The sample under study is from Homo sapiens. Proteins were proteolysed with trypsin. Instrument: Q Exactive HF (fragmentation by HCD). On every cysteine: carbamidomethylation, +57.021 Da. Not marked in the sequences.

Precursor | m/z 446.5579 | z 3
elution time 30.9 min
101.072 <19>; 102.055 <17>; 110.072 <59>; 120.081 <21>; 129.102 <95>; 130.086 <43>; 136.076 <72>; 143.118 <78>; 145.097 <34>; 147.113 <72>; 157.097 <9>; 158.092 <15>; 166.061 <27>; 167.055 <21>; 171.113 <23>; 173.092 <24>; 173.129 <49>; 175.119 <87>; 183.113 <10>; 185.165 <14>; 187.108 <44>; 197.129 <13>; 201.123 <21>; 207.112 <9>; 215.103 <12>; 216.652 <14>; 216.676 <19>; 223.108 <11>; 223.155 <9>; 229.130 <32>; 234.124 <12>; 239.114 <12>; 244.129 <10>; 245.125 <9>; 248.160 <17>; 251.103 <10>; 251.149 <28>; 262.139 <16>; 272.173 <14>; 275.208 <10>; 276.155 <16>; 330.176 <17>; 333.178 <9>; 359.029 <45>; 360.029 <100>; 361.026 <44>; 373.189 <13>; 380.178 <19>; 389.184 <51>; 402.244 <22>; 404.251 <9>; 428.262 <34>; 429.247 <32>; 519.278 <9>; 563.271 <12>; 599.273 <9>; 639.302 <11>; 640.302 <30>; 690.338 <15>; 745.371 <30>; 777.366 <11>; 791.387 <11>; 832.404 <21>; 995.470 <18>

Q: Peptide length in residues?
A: 12 residues long.

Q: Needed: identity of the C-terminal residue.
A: Residue: lysine (K).

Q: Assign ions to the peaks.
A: 102.055 = immonium E, 129.102 = y1-H2O, 130.086 = y1-NH3, 136.076 = immonium Y, 143.118 = a2, 147.113 = y1, 171.113 = b2, 275.208 = y2, 373.189 = y6++, 404.251 = y3, 519.278 = y4, 745.371 = y6, 832.404 = y7, 995.470 = y8

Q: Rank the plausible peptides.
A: AVTAYSPEDEKK, probability 99%

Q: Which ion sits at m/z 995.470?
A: The peak at m/z 995.470 belongs to y8, i.e. the last 8 residues (YSPEDEKK), charge 1+.

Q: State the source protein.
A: Uncharacterized protein KIAA0513 (KIAA0513, O60268), residues 274 to 285.

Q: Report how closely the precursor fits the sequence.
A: Error +0.6 ppm vs. calculated m/z 446.5576.